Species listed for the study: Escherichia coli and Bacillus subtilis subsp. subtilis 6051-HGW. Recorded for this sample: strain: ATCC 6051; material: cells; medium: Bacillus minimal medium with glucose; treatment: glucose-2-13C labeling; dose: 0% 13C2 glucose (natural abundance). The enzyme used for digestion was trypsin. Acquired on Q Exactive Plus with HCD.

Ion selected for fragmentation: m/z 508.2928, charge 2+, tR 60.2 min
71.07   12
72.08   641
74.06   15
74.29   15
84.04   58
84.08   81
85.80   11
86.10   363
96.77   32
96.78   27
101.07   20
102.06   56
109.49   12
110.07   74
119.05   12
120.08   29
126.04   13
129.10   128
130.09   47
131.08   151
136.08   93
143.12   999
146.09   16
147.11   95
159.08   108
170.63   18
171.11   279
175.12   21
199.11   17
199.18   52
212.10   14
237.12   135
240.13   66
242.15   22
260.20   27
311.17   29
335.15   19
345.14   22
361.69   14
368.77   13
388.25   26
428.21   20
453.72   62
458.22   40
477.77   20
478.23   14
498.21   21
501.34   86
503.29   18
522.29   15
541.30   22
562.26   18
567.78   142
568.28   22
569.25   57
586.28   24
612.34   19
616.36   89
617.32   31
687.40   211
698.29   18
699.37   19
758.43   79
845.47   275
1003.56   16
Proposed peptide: AVSAADLQLK, probability 0.50; else AVSAADIQLK, probability 0.50
Neutral mass: 1014.571 Da
Fragment matches for the leading candidate: immonium V (72.08), immonium Q-NH3 (84.04), immonium K-NH3 (84.08), immonium L/I (86.10), immonium Q (101.07), y1-H2O (129.10), y1-NH3 (130.09), SA-CO internal (131.08), a2 (143.12), y1 (147.11), SA internal (159.08), b2 (171.11), b3-H2O (240.13), LQ internal (242.15), y2 (260.20), b4-H2O (311.17), SAAD internal (345.14), y3 (388.25), ADLQ internal (428.21), y4 (501.34), y5 (616.36), y6 (687.40), y7 (758.43), y8 (845.47)